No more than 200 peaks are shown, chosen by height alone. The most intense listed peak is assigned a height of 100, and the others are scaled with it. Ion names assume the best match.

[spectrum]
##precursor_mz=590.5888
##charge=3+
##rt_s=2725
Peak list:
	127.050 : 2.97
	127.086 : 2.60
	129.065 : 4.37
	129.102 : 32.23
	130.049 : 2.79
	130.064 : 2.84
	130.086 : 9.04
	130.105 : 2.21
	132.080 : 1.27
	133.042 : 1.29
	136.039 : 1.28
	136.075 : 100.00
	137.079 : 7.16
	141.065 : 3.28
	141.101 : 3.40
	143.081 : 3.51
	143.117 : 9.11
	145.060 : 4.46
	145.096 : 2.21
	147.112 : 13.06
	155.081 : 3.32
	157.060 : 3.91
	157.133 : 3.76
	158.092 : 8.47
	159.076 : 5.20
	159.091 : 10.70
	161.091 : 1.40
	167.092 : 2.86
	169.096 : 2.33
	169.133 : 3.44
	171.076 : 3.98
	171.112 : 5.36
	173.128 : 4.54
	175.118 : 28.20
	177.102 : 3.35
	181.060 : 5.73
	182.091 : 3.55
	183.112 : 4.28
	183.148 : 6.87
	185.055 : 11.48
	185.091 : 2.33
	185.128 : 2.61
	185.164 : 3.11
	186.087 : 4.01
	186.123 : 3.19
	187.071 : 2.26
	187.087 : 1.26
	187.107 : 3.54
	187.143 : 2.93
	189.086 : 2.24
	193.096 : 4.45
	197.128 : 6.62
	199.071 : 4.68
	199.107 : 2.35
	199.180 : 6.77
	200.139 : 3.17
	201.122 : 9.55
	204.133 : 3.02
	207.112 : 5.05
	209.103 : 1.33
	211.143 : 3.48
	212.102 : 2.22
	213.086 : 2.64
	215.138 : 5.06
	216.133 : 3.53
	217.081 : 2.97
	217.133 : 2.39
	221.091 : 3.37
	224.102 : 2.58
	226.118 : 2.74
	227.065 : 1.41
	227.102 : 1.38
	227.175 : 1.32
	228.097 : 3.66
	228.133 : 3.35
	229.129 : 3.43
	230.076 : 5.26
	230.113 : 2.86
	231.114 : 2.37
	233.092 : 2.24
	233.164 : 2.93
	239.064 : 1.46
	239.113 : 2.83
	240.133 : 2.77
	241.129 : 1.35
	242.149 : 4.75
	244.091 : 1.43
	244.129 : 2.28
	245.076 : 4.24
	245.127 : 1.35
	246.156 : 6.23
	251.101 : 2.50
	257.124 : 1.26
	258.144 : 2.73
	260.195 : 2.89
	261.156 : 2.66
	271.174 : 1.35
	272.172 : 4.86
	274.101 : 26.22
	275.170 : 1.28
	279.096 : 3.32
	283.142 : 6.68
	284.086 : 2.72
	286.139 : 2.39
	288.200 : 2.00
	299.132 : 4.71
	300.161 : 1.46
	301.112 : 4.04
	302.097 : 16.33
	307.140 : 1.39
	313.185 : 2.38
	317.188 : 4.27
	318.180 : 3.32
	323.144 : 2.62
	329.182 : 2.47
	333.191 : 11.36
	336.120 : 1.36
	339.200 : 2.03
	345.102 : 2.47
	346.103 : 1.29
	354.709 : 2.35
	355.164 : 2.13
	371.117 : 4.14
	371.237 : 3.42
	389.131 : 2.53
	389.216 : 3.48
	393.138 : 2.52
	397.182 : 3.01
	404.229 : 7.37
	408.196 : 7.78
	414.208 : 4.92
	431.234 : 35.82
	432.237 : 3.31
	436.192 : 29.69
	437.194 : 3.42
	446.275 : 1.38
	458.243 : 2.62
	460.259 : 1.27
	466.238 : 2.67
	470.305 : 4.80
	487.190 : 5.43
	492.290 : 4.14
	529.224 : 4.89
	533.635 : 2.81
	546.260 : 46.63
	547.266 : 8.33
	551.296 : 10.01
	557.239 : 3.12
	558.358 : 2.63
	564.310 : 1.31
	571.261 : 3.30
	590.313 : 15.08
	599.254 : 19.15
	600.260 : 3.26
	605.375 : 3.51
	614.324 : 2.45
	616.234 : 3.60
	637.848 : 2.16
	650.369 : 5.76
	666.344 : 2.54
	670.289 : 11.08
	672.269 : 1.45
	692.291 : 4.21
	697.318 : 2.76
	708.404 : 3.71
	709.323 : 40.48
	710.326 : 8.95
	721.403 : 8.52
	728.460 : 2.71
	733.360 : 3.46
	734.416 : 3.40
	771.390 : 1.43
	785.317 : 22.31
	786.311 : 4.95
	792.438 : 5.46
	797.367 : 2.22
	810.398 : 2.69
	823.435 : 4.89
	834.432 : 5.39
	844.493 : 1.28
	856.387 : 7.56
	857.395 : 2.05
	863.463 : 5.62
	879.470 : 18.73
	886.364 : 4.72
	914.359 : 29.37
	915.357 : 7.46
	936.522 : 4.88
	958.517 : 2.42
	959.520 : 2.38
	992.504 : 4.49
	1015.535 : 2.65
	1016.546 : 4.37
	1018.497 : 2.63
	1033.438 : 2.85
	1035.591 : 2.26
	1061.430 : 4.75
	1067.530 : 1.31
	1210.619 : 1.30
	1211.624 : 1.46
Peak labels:
| m/z | ion |
|---|---|
| 175.118 | y1 |
| 246.156 | y2 |
| 317.188 | y3 |
| 431.234 | y4 |
| 546.260 | y5 |
| 709.323 | y6 |
| 355.164 | y6++ |
| 856.387 | y7 |
| 228.097 | b2 |
| 299.132 | b3 |
| 436.192 | b4 |
| 599.254 | b5 |
| 670.289 | b6 |
| 785.317 | b7 |
| 914.359 | b8 |
| 1061.430 | b9 |
| 158.092 | y1-NH3 |
| 229.129 | y2-NH3 |
| 414.208 | y4-NH3 |
| 692.291 | y6-NH3 |
| 408.196 | a4 |
| 571.261 | a5 |
| 886.364 | a8 |
| 1033.438 | a9 |
| 143.081 | int(AA) |
| 159.076 | int(AD-CO) |
| 186.087 | int(NA) |
| 187.071 | int(AD) |
| 209.103 | int(AH) |
| 217.081 | int(DE-CO) |
| 227.065 | int(DE-H2O) |
| 230.076 | int(DN) |
| 245.076 | int(DE) |
| 251.101 | int(YD-CO) |
| 257.124 | int(NAA) |
| 279.096 | int(YD) |
| 301.112 | int(DNA) |
| 323.144 | int(NAH) |
| 393.138 | int(YDN) |
| 487.190 | int(HYAD) |
| 136.075 | imm Y |
| 137.079 | imm Y iso1 |
| 432.237 | y4 iso1 |
| 437.194 | b4 iso1 |
| 547.266 | y5 iso1 |
| 600.260 | b5 iso1 |
| 710.326 | y6 iso1 |
| 857.395 | y7 iso1 |
| 915.357 | b8 iso1 |
Candidate sequences:
#1 [Acetyl]-ANAHYADEFYDNAAR (high)
PTMs: acetylation on the N-terminus | Elemental formula: C77H104N22O27 | Calculated monoisotopic mass: 1768.7441 Da | Cleavages seen: 13 of 14 | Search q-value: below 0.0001
Likely also present: YGDDGILQAVK, charge 2, m/z 589.81; its peaks: y1 147.112, b2 221.091, b3 336.120, y5 558.358, y7 728.460, y9 958.517, y10 1015.535

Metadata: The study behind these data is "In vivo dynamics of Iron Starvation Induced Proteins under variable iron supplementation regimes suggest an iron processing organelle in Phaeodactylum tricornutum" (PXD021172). Species: Phaeodactylum tricornutum. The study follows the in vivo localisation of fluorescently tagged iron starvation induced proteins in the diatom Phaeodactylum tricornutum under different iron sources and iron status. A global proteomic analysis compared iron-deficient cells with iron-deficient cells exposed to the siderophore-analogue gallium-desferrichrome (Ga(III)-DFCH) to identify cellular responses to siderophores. Sample details: material: cells. The protease here was trypsin. Tandem mass spectra were obtained on Q Exactive Plus.